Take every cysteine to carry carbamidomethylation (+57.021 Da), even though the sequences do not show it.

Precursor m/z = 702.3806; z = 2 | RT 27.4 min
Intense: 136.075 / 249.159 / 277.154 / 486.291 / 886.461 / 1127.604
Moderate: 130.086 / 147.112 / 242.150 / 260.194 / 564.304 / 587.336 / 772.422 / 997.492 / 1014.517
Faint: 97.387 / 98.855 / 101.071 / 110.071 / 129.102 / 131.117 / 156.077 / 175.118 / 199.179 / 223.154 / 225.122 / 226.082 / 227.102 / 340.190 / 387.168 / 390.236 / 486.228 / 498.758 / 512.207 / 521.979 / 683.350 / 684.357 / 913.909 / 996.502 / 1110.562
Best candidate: YIIQNANTPELK
Probability correct: 0.99
Other possibilities: n/a
Explained intensity: 86%; Precursor neutral mass: 1402.747 Da; Stretches of unproven order: Y1-I2, A6-N7, P9-E10
Annotated peaks: 147.112 (y1) | 260.194 (y2) | 486.291 (y4) | 587.336 (y5) | 772.422 (y7) | 886.461 (y8) | 1014.517 (y9) | 1127.604 (y10) | 564.304 (y10^2) | 277.154 (b2) | 390.236 (b3) | 129.102 (y1-18) | 130.086 (y1-17) | 684.357 (y6-17) | 996.502 (y9-18) | 498.758 (y9-18^2) | 249.159 (a2) | 227.102 (PE internal) | 242.150 (IQ internal) | 101.071 (imm. Q) | 136.075 (imm. Y)

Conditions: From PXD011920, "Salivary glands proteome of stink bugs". The sample: material: salivary glands (mature females); extract: soluble protein, trypsin digest. Proteins were cut into peptides with trypsin. The instrument in this experiment was Q Exactive Plus.